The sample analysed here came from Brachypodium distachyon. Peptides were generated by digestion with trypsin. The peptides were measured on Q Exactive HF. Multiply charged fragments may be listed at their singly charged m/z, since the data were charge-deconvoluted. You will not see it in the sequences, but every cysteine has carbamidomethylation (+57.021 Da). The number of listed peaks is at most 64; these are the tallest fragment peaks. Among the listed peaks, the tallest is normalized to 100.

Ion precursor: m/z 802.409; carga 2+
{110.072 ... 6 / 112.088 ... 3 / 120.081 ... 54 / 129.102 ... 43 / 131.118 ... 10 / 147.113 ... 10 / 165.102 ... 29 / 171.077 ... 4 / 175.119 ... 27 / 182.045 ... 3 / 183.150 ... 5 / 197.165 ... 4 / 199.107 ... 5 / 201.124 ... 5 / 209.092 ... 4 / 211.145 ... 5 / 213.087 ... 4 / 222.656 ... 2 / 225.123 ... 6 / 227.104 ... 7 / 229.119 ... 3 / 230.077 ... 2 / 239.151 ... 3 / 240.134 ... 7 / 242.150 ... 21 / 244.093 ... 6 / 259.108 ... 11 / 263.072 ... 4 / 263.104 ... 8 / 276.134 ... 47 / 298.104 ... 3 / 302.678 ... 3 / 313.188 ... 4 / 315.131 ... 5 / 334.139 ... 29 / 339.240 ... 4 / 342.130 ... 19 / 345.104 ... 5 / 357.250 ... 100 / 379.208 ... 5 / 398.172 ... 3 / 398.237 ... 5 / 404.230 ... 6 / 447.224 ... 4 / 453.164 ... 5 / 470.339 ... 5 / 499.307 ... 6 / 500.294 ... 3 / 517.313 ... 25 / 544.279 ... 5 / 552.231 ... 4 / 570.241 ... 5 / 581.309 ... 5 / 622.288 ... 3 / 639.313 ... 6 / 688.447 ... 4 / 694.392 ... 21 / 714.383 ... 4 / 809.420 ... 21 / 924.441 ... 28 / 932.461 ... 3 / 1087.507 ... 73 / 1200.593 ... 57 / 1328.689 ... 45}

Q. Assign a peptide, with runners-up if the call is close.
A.
#1 FQKLYDDLTTGFR (prob. 99%)

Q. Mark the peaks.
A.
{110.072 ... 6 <unassigned> / 112.088 ... 3 <Imm-R-NH3> / 120.081 ... 54 <Imm-F> / 129.102 ... 43 <unassigned> / 131.118 ... 10 <unassigned> / 147.113 ... 10 <unassigned> / 165.102 ... 29 <unassigned> / 171.077 ... 4 <unassigned> / 175.119 ... 27 <y1> / 182.045 ... 3 <unassigned> / 183.150 ... 5 <unassigned> / 197.165 ... 4 <unassigned> / 199.107 ... 5 <unassigned> / 201.124 ... 5 <internal DL-CO> / 209.092 ... 4 <unassigned> / 211.145 ... 5 <unassigned> / 213.087 ... 4 <unassigned> / 222.656 ... 2 <unassigned> / 225.123 ... 6 <unassigned> / 227.104 ... 7 <unassigned> / 229.119 ... 3 <internal DL> / 230.077 ... 2 <unassigned> / 239.151 ... 3 <unassigned> / 240.134 ... 7 <unassigned> / 242.150 ... 21 <unassigned> / 244.093 ... 6 <unassigned> / 259.108 ... 11 <b2-NH3> / 263.072 ... 4 <unassigned> / 263.104 ... 8 <unassigned> / 276.134 ... 47 <b2> / 298.104 ... 3 <unassigned> / 302.678 ... 3 <unassigned> / 313.188 ... 4 <unassigned> / 315.131 ... 5 <unassigned> / 334.139 ... 29 <unassigned> / 339.240 ... 4 <unassigned> / 342.130 ... 19 <unassigned> / 345.104 ... 5 <unassigned> / 357.250 ... 100 <unassigned> / 379.208 ... 5 <y3> / 398.172 ... 3 <unassigned> / 398.237 ... 5 <unassigned> / 404.230 ... 6 <b3> / 447.224 ... 4 <unassigned> / 453.164 ... 5 <unassigned> / 470.339 ... 5 <unassigned> / 499.307 ... 6 <b4-H2O> / 500.294 ... 3 <b4-NH3> / 517.313 ... 25 <b4> / 544.279 ... 5 <unassigned> / 552.231 ... 4 <unassigned> / 570.241 ... 5 <unassigned> / 581.309 ... 5 <y5> / 622.288 ... 3 <unassigned> / 639.313 ... 6 <unassigned> / 688.447 ... 4 <unassigned> / 694.392 ... 21 <y6> / 714.383 ... 4 <unassigned> / 809.420 ... 21 <y7> / 924.441 ... 28 <y8> / 932.461 ... 3 <unassigned> / 1087.507 ... 73 <y9> / 1200.593 ... 57 <y10> / 1328.689 ... 45 <y11>}